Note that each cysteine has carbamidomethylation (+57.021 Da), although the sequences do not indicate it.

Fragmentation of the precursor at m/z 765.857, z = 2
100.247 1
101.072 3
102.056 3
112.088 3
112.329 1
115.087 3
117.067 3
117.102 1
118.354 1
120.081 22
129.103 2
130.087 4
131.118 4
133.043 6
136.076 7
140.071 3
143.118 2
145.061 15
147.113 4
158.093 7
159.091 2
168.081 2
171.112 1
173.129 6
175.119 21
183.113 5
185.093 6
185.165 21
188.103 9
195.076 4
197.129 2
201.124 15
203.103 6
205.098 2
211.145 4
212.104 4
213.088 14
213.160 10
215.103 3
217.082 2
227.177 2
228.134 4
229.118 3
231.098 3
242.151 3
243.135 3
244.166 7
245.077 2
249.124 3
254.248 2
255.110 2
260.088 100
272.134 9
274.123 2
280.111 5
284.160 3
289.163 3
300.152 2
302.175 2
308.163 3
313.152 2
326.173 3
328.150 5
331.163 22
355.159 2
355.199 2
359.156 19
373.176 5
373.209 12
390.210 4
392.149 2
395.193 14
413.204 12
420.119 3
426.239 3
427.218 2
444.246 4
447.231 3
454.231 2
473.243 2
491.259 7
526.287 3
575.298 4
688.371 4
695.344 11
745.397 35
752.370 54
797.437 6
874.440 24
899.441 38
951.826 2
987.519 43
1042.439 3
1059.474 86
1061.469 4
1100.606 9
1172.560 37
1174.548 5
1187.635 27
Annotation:
175.119	y1 +R
289.163	y2 +N
390.210	y3 +T
491.259	y4 +T
695.344	y6 +GF
752.370	y7 +G
899.441	y8 +F
1059.474	y9 +C
1172.560	y10 +L
145.061	b2 +SG
260.088	b3 +D
359.156	b4 +V
158.093	y1-NH3
272.134	y2-NH3
473.243	y4-H2O
1042.439	y9-NH3
454.231	b5-H2O
117.067	a2
331.163	a4
185.093	internal TT-H2O
185.165	internal VL-CO
203.103	internal TT
205.098	internal FG
213.160	internal VL
215.103	internal DV
249.124	internal FT
274.123	internal LC
112.088	imm(R-NH3)
120.081	imm(F)
133.043	imm(C(cam))
Proposed peptide: SGDVLCFGGFTTNR
How sure: very high
Alternatives: none
Formula: C65H99N19O22S | Monoisotopic mass: 1529.6933 Da | Intensity explained: 57% | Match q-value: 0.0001 | Source protein: Glutaconate CoA-transferase subunit A (HMPREF9195_01431, A0AA87NU66) | Position in protein: 17-30 | Order taken from the database: S1-G2, G9-F10

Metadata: Recorded for this sample: organism: Treponema sp. T19; material: cell pellet. Protease for the digest: trypsin. The spectra were recorded on Q Exactive.